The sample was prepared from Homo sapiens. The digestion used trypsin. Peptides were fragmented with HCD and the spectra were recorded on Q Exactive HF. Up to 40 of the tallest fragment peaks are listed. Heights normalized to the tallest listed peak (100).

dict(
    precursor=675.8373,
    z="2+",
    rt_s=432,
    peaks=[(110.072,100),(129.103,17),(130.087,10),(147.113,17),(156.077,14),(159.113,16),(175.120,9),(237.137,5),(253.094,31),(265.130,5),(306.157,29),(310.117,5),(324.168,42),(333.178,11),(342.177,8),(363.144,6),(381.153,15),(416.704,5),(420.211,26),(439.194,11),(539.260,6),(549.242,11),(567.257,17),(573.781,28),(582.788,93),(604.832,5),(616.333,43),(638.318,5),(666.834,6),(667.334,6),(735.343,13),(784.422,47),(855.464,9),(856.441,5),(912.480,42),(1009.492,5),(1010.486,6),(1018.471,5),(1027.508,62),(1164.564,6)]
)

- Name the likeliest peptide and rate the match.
  SVHN[Deamidated]GAPAPVSGEK [0.99]

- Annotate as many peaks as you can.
  - 110.072: immonium H
- 129.103: y1-H2O
- 130.087: y1-NH3
- 147.113: y1
- 159.113: a2
- 237.137: VH internal
- 253.094: HN[Deamidated] internal
- 306.157: b3-H2O
- 310.117: HN[Deamidated]G internal
- 324.168: b3
- 333.178: y3
- 381.153: HN[Deamidated]GA internal
- 416.704: b9²⁺
- 420.211: y4
- 439.194: b4
- 539.260: a6
- 549.242: b6-H2O
- 567.257: b6
- 573.781: y12-H2O²⁺
- 582.788: y12²⁺
- 616.333: y6
- 666.834: p-H2O²⁺
- 667.334: p-H2O²⁺ isotope
- 735.343: b8
- 784.422: y8
- 855.464: y9
- 912.480: y10
- 1009.492: y11-H2O
- 1010.486: y11-NH3
- 1027.508: y11
- 1164.564: y12

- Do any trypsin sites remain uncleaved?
  It has none.

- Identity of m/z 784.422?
  m/z 784.422 = y8; the last 8 residues (PAPVSGEK), charge 1+.

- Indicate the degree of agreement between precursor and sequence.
  The calculated value is m/z 675.8360, and the resulting error is +1.9 ppm.